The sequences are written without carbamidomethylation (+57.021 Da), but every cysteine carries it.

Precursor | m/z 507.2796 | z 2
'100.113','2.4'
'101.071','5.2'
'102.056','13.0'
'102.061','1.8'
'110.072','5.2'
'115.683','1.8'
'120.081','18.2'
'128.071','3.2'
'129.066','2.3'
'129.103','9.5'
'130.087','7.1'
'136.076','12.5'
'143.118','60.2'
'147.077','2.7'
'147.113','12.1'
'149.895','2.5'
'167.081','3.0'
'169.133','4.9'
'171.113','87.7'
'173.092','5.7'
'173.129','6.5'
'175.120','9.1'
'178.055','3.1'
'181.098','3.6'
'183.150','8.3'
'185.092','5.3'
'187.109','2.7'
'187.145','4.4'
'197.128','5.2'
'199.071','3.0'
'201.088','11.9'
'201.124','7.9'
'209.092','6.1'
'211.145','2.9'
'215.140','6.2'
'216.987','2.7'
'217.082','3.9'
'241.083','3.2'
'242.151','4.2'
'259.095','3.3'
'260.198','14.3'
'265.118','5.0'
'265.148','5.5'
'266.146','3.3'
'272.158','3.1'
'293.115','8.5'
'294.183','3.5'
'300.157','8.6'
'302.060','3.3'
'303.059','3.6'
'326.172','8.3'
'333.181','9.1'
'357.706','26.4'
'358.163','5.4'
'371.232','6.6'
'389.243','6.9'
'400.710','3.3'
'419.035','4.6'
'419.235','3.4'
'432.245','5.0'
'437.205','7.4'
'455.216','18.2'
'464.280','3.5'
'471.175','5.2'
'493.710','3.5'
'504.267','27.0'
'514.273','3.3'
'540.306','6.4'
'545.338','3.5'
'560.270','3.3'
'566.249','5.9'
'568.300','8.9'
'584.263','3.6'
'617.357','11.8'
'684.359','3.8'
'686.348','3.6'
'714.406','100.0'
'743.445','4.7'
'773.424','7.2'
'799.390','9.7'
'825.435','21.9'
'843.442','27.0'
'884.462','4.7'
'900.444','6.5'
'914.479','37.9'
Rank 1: VAEPIDELK
Reliability: high, 99%
Molecular formula: C45H76N10O16
Monoisotopic mass: 1012.5441 Da
Precursor error: +0.6 ppm
Intensity explained: 66%
Bond coverage: 8 of 8
Labelled peaks: 102.06 -> E immonium; 129.10 -> y(1)-H2O; 130.09 -> y(1)-NH3; 143.12 -> a(2); 147.11 -> y(1); 171.11 -> b(2); 173.09 -> AE-CO internal; 183.15 -> PI-CO internal; 201.09 -> AE internal; 211.15 -> PI internal; 260.20 -> y(2); 272.16 -> a(3); 300.16 -> b(3); 326.17 -> PID internal; 357.71 -> y(6)++; 358.16 -> IDE internal; 371.23 -> y(3)-H2O; 389.24 -> y(3); 455.22 -> EPID internal; 504.27 -> y(4); 568.30 -> PIDEL internal; 617.36 -> y(5); 714.41 -> y(6); 825.44 -> y(7)-H2O; 843.44 -> y(7); 914.48 -> y(8)

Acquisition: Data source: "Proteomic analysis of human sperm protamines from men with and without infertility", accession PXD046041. Organism: Homo sapiens. Hypotonic sperm lysis, reduction/alkylation, HCl acid extraction and TCA precipitation of protamines; SDS-PAGE protamine 1/2 bands digested with trypsin, chymotrypsin or elastase; nanoLC C18 30 min gradient, Orbitrap Fusion Lumos data-dependent MS/MS. Conditions of this sample: material: sperm; extract: acid-extracted protamines, gel bands of protamine 1 and 2. Protein digestion was performed with trypsin. The instrument was Orbitrap Fusion Lumos.